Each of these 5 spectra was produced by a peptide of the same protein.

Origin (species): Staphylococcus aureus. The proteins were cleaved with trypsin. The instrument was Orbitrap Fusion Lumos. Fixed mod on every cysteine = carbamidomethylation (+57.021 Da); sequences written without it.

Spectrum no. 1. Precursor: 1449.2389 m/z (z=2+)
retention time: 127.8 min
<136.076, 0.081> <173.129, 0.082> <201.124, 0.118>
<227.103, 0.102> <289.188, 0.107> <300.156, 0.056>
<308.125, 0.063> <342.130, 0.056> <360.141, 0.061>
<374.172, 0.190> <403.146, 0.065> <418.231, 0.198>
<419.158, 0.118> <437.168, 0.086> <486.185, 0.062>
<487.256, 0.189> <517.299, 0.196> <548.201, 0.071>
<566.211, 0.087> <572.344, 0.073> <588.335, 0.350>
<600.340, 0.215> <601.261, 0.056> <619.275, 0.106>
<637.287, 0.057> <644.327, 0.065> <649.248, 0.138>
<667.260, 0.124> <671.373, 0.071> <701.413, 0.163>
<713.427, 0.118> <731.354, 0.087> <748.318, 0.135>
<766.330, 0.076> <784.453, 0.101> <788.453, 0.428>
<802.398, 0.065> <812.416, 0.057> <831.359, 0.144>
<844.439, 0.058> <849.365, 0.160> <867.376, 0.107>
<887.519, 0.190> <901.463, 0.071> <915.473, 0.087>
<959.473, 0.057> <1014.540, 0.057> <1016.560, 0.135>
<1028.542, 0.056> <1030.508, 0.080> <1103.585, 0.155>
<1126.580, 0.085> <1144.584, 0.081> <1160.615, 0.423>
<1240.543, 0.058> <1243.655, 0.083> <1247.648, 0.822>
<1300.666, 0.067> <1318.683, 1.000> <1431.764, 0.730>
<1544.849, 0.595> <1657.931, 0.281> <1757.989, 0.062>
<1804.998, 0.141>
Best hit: TVYGSEETPEFLLLASGSEVSLAVEAAK (firm, 99%)
Fragment matches: imm Y = 136.076; a2 = 173.129; b2 = 201.124; PE internal = 227.103; y3 = 289.188; AVE internal = 300.156; YGS internal = 308.125; EET-H2O internal = 342.130; EET internal = 360.141; PEF internal = 374.172; GSEE internal = 403.146; y4 = 418.231; YGSE internal = 437.168; PEFL internal = 487.256; y5 = 517.299; y6 = 588.335; PEFLL internal = 600.340; b6-H2O = 619.275; b6 = 637.287; y7 = 701.413; PEFLLL internal = 713.427; b7-H2O = 748.318; b7 = 766.330; y8 = 788.453; b8-H2O = 849.365; b8 = 867.376; y9 = 887.519; y10 = 1016.560; y11 = 1103.585; y12 = 1160.615; b11 = 1240.543; y13 = 1247.648; y14-H2O = 1300.666; y14 = 1318.683; y15 = 1431.764; y16 = 1544.849; y17 = 1657.931; y18 = 1804.998

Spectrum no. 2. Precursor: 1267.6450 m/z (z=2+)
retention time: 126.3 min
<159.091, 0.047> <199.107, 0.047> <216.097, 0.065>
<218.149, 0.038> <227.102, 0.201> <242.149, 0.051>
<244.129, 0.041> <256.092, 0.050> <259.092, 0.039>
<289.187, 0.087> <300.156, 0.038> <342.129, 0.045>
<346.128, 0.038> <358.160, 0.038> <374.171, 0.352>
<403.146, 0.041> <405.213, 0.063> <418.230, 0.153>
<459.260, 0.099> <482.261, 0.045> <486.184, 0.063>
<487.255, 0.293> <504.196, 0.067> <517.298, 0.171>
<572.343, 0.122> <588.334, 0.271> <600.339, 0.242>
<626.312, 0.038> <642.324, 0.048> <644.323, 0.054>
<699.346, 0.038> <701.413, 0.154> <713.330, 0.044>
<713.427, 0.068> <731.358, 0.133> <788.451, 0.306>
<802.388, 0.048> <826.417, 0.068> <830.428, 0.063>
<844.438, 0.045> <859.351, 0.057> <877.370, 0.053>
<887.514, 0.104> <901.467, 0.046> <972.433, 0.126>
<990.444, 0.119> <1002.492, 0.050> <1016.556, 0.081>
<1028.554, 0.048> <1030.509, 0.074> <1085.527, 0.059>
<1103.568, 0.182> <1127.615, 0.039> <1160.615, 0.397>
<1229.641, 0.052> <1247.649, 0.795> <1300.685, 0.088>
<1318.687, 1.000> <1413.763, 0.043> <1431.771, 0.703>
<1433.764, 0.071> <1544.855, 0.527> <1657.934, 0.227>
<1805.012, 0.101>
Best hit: GSEETPEFLLLASGSEVSLAVEAAK (firm, 99%)
Fragment matches: TP internal = 199.107; ASG internal = 216.097; y2 = 218.149; PE internal = 227.102; b3-H2O = 256.092; EE internal = 259.092; y3 = 289.187; AVE internal = 300.156; SEE internal = 346.128; PEF internal = 374.171; b4 = 403.146; y4 = 418.230; b5-H2O = 486.184; PEFL internal = 487.255; b5 = 504.196; y5 = 517.298; y6 = 588.334; PEFLL internal = 600.339; y7 = 701.413; PEFLLL internal = 713.427; y8 = 788.451; b8-H2O = 859.351; y9 = 887.514; b9-H2O = 972.433; b9 = 990.444; y10 = 1016.556; b10-H2O = 1085.527; y12 = 1160.615; y13-H2O = 1229.641; y13 = 1247.649; y14-H2O = 1300.685; y14 = 1318.687; y15-H2O = 1413.763; y15 = 1431.771; y16 = 1544.855; y17 = 1657.934; y18 = 1805.012

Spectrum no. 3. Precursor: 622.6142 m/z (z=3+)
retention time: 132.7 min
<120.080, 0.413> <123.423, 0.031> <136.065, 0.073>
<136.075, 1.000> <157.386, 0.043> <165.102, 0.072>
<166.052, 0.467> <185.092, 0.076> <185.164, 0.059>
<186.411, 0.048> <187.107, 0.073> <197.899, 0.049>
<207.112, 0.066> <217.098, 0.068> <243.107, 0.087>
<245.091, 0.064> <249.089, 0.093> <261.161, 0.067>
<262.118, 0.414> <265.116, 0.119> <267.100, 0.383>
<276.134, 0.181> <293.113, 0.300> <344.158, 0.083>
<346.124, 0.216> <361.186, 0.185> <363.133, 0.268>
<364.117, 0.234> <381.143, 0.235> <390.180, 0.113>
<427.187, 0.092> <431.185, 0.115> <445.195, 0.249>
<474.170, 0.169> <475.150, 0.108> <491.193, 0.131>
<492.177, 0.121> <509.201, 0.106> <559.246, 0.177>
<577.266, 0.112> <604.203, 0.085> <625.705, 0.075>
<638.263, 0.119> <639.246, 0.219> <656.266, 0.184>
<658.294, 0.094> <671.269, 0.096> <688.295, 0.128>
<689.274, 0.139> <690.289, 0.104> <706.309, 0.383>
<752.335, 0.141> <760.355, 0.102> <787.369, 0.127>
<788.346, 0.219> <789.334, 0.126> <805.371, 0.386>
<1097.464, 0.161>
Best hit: FNVSEEVYEIFQNTM[+15.9949] (firm, 99%)
Fragment matches: imm F = 120.080; imm Y = 136.075; y1 = 166.052; VS internal = 187.107; QN internal = 243.107; b2-NH3 = 245.091; y2-H2O = 249.089; IF internal = 261.161; b2 = 262.118; YE-CO internal = 265.116; y2 = 267.100; FQ internal = 276.134; YE internal = 293.113; b3-NH3 = 344.158; SEE internal = 346.124; b3 = 361.186; y3-H2O = 363.133; y3-NH3 = 364.117; y3 = 381.143; VSEE internal = 445.195; y4-H2O = 491.193; y4-NH3 = 492.177; y4 = 509.201; b5-H2O = 559.246; b5 = 577.266; y5-H2O = 638.263; y5-NH3 = 639.246; y5 = 656.266; b6-H2O = 688.295; b6-NH3 = 689.274; b6 = 706.309; b7-NH3 = 788.346; b7 = 805.371

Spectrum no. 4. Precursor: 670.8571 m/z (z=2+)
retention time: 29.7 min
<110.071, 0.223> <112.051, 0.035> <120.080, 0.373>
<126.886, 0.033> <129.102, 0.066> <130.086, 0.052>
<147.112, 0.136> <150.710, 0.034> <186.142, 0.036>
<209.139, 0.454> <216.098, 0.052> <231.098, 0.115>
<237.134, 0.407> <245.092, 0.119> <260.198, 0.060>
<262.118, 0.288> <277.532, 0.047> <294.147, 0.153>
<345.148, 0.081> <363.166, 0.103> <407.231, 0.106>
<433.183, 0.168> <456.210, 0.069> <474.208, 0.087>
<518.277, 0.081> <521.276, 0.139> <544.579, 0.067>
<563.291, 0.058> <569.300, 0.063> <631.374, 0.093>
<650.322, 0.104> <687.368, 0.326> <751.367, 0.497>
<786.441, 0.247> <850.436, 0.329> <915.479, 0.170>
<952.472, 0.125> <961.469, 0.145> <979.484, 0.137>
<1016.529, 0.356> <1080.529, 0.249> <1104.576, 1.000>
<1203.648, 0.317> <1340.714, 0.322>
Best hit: HVSGSLELEELK (firm, 99%)
Fragment matches: imm H = 110.071; y1-H2O = 129.102; y1-NH3 = 130.086; y1 = 147.112; a2 = 209.139; b2 = 237.134; y2 = 260.198; y4 = 518.277; b6-H2O = 563.291; b9 = 952.472; y10 = 1104.576; y11 = 1203.648

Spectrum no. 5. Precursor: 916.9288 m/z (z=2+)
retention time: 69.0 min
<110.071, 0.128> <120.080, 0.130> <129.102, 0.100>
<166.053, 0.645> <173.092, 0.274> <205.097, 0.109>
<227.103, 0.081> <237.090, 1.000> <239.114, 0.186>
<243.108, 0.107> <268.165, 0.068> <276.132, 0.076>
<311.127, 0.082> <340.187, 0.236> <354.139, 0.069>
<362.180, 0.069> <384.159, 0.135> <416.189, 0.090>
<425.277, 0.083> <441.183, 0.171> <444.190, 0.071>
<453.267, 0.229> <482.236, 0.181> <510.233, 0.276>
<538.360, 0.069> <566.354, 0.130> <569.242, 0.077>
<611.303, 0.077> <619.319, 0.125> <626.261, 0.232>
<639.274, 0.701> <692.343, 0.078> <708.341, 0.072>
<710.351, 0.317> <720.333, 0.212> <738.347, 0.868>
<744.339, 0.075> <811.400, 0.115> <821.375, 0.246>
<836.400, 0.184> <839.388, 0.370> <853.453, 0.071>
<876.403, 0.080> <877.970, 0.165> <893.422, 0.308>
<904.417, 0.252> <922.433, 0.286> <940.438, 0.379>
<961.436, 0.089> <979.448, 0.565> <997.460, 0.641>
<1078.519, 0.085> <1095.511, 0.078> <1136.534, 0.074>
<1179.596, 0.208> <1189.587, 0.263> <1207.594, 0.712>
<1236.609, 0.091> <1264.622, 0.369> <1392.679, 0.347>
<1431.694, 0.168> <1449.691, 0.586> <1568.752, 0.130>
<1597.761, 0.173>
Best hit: HTDGVEVTTGPLGQGFAM[+15.9949] (firm, 99%)
Fragment matches: imm H = 110.071; imm F = 120.080; y1 = 166.053; y2-CH4SO = 173.092; GF internal = 205.097; y2 = 237.090; b2 = 239.114; GQG internal = 243.108; GPL internal = 268.165; GFA internal = 276.132; b3 = 354.139; y3 = 384.159; y4 = 441.183; a5 = 482.236; b5 = 510.233; y5 = 569.242; y6 = 626.261; b6 = 639.274; a7 = 710.351; b7-H2O = 720.333; b7 = 738.347; a8 = 811.400; b8-H2O = 821.375; y8 = 836.400; b8 = 839.388; y9-NH3 = 876.403; y9 = 893.422; b9-H2O = 922.433; b9 = 940.438; b10-H2O = 979.448; b10 = 997.460; y11 = 1095.511; a12 = 1179.596; b12-H2O = 1189.587; b12 = 1207.594; b13 = 1264.622; b14 = 1392.679; b15-H2O = 1431.694; b15 = 1449.691

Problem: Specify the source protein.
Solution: Transketolase (tkt, P66962).

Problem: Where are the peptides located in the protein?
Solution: HVSGSLELEELK (78-89), HTDGVEVTTGPLGQGFAM (106-123), FNVSEEVYEIFQNTM (285-299), TVYGSEETPEFLLLASGSEVSLAVEAAK (542-569), GSEETPEFLLLASGSEVSLAVEAAK (545-569).

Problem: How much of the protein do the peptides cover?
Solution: Out of 662 residues, 73; that is 11%.